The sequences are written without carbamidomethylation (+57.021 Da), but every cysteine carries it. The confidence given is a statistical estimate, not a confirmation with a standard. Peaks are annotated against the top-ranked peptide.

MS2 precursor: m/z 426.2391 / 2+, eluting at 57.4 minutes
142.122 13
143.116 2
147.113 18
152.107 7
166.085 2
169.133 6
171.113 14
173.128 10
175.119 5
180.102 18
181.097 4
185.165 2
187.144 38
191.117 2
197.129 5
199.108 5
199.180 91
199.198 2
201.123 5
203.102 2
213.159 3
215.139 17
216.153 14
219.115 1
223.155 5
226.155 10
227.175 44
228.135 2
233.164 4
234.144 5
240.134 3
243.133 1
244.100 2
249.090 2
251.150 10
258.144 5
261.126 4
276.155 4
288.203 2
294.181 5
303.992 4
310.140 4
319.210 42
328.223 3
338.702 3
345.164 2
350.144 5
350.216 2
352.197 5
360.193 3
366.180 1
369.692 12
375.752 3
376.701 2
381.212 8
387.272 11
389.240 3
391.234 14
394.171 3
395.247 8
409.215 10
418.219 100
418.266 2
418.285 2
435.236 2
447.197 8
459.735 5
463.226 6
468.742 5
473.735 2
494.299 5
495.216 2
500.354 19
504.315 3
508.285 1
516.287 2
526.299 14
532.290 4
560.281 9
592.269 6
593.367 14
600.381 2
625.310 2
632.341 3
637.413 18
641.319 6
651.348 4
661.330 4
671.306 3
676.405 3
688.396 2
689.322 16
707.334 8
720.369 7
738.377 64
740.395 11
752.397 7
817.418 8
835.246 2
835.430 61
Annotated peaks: y1 +F (166.085), y2 +K (294.181), y3 +P (391.234), y4 +I (504.315), y5 +M(+15.99) (651.348), y6 +T (752.397), y6²⁺ (376.701), b2 +VT (201.123), y6-CH4SO (688.396), a2 (173.128)
Hits: {"VTM(+15.99)IPKF": "90%"}
Modifications: oxidation on M3
Theoretical neutral mass: 850.4623 Da
Precursor mass error: +1.6 ppm
Bond coverage: 6 of 6
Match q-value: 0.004
Protein match: Armadillo repeat containing 10 (ARMC10, A0ABI0NM64)
Observed mass: 850.464 Da
Stretches of unproven order: none
Probably mixed in: ILLTPPDHLEK (3+), giving y1 (147.113), b2 (227.175), y2 (276.155), y3 (389.240), y4 (526.299), y5 (641.319), y6 (738.377), y7 (835.430)

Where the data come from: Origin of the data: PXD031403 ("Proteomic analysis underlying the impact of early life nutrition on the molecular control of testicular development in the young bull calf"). Biological source: Bos taurus. Sample conditions: material: testes parenchyma. The protease here was trypsin. The instrument in this experiment was Q Exactive; ions were fragmented by HCD.